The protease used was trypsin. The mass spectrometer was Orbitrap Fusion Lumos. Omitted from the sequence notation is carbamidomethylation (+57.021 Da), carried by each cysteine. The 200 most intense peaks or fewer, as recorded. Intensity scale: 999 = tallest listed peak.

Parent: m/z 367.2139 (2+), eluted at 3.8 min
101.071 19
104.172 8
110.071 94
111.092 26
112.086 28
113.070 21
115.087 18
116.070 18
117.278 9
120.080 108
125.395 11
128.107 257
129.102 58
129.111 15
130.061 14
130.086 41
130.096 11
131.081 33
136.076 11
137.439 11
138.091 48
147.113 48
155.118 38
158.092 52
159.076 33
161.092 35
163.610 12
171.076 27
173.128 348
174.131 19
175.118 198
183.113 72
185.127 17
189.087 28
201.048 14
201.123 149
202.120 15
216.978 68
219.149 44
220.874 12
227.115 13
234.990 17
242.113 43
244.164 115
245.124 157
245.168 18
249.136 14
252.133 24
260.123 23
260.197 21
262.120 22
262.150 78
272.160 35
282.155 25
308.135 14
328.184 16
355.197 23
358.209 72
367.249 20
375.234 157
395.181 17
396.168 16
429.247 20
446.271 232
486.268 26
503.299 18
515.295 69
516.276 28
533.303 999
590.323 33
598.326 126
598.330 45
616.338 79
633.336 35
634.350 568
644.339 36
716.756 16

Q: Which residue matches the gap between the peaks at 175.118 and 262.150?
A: The match is serine (S): gap 87.032, residue mass 87.032.

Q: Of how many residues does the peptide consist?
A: 7 amino acid residues.

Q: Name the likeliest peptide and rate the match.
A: {"VTSALSR": "secure"}

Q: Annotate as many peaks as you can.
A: imm(R-NH3) = 112.086 | internal-SA-CO = 131.081 | y1-NH3 = 158.092 | internal-SA = 159.076 | internal-TS-CO = 161.092 | internal-TS-H2O = 171.076 | a2 = 173.128 | a2 M+1 = 174.131 | y1 = 175.118 | b2-H2O = 183.113 | internal-AL = 185.127 | internal-TS = 189.087 | b2 = 201.123 | internal-TSA-H2O = 242.113 | y2-NH3 = 245.124 | internal-TSA = 260.123 | y2 = 262.150 | internal-SAL = 272.160 | precursor-H2O++ = 358.209 | y3 = 375.234 | y4-NH3 = 429.247 | y4 = 446.271 | y5-H2O = 515.295 | y5-NH3 = 516.276 | y5 = 533.303 | y6-H2O = 616.338 | y6 = 634.350

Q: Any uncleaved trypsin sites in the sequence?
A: None were missed.

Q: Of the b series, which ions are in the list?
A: b2.

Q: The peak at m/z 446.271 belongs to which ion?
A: That peak, m/z 446.271, is y4: the last 4 residues (ALSR), charge 1+.

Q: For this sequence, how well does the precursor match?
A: Referenced to the computed m/z of 367.2138, the error is +0.3 ppm.